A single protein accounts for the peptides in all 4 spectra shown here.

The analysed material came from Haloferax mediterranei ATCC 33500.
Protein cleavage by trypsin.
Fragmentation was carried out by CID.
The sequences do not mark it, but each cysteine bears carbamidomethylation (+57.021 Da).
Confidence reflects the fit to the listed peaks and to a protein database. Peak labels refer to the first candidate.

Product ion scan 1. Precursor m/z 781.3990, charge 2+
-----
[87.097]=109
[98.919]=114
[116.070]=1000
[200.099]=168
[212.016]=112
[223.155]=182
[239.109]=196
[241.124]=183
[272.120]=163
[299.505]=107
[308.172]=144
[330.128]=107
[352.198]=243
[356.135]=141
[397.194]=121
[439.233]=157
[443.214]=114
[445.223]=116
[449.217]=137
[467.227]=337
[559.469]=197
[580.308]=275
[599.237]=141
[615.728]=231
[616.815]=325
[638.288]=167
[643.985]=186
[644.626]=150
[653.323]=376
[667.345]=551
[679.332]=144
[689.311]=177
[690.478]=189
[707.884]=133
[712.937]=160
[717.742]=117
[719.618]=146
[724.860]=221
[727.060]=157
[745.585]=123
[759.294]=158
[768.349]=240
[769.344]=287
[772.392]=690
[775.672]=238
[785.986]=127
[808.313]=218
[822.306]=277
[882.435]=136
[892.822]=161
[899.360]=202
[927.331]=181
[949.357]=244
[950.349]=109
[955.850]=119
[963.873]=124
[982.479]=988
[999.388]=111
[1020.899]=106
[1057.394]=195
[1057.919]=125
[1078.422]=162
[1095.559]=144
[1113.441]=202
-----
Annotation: 653.323: y_5, 768.349: y_6 +D, 982.479: y_8 +TL, 1095.559: y_9 +L, 616.815: y_10++ +H, 667.345: y_11++ +T, 724.860: y_12++ +D, 467.227: b_4, 580.308: b_5 +L, 449.217: b_4-H2O, 772.392: parent-H2O++, 352.198: THL internal
Suggested sequence: LDTHLTLDDYVTR (very strong, 99%)

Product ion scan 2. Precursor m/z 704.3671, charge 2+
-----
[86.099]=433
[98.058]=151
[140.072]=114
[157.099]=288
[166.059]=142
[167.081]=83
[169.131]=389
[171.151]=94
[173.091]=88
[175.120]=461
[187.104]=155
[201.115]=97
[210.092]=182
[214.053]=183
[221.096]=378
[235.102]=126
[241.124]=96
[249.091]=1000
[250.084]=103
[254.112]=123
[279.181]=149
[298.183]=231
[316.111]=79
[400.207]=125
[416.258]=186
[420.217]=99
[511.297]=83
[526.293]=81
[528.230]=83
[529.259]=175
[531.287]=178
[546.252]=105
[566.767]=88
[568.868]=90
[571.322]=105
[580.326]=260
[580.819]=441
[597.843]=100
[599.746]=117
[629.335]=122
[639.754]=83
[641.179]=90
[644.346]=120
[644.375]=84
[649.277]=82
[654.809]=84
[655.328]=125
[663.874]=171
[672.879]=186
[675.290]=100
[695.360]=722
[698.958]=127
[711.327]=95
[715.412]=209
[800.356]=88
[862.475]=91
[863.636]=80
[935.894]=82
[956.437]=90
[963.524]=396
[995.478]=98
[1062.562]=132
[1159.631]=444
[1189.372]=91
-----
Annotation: 175.120: y_1 +R, 416.258: y_3 +LQ, 531.287: y_4 +D, 644.375: y_5 +L, 715.412: y_6 +A, 862.475: y_7 +F, 963.524: y_8 +T, 1159.631: y_10 +PV, 580.326: y_10++, 249.091: b_2 +M(+15.99)T, 546.252: b_5 +PVT, 571.322: y_10-H2O++, 221.096: a_2, 695.360: parent-H2O++, 86.099: immonium L/I
Suggested sequence: M(+15.99)TPVTFALDLQR (very strong, 99%)

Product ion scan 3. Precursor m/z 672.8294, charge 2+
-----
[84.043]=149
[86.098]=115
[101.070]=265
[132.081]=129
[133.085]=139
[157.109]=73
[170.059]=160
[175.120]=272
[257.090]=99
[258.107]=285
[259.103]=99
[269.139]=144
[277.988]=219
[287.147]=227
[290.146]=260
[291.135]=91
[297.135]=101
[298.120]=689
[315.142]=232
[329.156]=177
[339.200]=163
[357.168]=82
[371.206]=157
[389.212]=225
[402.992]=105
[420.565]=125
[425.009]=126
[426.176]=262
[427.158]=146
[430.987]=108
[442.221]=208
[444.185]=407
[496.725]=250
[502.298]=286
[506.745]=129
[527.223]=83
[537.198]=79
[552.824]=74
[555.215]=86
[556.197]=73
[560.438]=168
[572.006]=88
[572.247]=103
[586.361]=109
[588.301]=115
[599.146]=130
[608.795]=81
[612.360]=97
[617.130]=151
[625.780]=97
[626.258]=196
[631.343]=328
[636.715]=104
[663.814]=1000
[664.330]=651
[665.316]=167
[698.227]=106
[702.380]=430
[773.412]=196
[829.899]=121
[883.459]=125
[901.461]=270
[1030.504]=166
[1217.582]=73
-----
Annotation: 175.120: y_1 +R, 290.146: y_2 +D, 389.212: y_3 +V, 502.298: y_4 +L, 631.343: y_5 +E, 702.380: y_6 +A, 773.412: y_7 +A, 901.461: y_8 +Q, 1030.504: y_9 +E, 608.795: y_10++ +W, 315.142: b_2 +QW, 444.185: b_3 +E, 572.247: b_4 +Q, 157.109: y_1-H2O, 371.206: y_3-H2O, 883.459: y_8-H2O, 297.135: b_2-H2O, 298.120: b_2-NH3, 426.176: b_3-H2O, 427.158: b_3-NH3, 555.215: b_4-NH3, 626.258: b_5-NH3, 101.070: a_1, 287.147: a_2, 663.814: parent-H2O++, 664.330: parent-NH3++, 258.107: EQ internal, 84.043: immonium E-H2O, 86.098: immonium L/I
Suggested sequence: QWEQAAELVDR (very strong, 99%)

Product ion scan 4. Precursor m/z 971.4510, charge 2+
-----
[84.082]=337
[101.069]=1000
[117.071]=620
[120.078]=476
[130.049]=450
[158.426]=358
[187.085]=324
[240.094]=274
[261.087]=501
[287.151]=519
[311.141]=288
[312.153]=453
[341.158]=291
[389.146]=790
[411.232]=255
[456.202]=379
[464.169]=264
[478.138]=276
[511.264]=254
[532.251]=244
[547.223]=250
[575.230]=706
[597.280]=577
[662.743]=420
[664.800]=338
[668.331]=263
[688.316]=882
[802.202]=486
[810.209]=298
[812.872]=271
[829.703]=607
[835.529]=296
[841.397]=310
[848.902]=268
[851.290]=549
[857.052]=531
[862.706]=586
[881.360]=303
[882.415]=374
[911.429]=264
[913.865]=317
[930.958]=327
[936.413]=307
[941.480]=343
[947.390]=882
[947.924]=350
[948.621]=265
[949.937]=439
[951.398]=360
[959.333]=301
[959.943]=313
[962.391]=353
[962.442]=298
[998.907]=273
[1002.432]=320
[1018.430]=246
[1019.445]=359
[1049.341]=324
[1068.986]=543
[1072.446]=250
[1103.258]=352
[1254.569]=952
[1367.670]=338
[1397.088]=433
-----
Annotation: 597.280: y_5, 668.331: y_6 +A, 882.415: y_8 +DV, 1254.569: y_12, 1367.670: y_13 +L, 841.397: y_15++ +QW, 261.087: b_2 +ME, 389.146: b_3 +Q, 575.230: b_4 +W, 688.316: b_5 +L, 947.390: b_8 +SDG, 962.442: parent-H2O++, 101.069: immonium Q
Suggested sequence: MEQWLSDGIDVAGETYK (very strong, 99%)

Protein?
Poly(3-hydroxyalkanoate) polymerase subunit PhaC (phaC, I3R9Z4).

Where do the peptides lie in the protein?
MTPVTFALDLQR (1-12), QWEQAAELVDR (14-24), LDTHLTLDDYVTR (114-126), MEQWLSDGIDVAGETYK (248-264).

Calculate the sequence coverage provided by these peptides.
Together they cover 53 out of 492 residues (11%).